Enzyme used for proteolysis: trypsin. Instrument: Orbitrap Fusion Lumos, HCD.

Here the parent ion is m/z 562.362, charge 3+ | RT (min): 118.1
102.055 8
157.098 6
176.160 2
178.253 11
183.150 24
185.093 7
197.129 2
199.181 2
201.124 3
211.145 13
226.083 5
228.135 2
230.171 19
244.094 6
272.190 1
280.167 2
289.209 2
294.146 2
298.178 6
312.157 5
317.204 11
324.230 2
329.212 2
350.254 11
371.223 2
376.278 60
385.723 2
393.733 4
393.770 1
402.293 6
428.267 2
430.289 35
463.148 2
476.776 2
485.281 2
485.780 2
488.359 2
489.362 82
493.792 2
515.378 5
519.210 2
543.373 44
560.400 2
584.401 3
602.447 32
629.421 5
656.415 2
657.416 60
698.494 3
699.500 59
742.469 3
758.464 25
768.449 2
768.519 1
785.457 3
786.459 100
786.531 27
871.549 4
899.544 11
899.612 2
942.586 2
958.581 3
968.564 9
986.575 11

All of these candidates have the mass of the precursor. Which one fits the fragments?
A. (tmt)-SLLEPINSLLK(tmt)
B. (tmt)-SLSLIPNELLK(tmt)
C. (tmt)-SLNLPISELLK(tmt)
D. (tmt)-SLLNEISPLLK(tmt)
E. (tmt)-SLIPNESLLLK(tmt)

(tmt)-SLLNEISPLLK(tmt), option D. The number of matched b and y ions is 6 for A, 6 for B, 6 for C, 15 for D and 6 for E.

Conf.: 99%
Fragment annotation: 102.055 (immonium E) | 157.098 (int. SP-CO) | 183.150 (int. PL-CO) | 185.093 (int. SP) | 201.124 (int. IS) | 211.145 (int. PL) | 226.083 (int. NE-H2O) | 228.135 (int. LN) | 230.171 (cleaved tag) | 244.094 (int. NE) | 280.167 (int. ISP-H2O) | 289.209 (a1) | 298.178 (int. ISP) | 317.204 (b1) | 324.230 (int. PLL) | 350.254 (y4++) | 376.278 (y1) | 393.770 (y5++) | 402.293 (a2) | 430.289 (b2) | 489.362 (y2) | 515.378 (a3) | 543.373 (b3) | 602.447 (y3) | 629.421 (a4) | 657.416 (b4) | 699.500 (y4) | 758.464 (a5) | 768.449 (b5-H2O) | 768.519 (y5-H2O) | 786.459 (b5) | 786.531 (y5) | 871.549 (a6) | 899.544 (b6) | 899.612 (y6) | 958.581 (a7) | 968.564 (b7-H2O) | 986.575 (b7)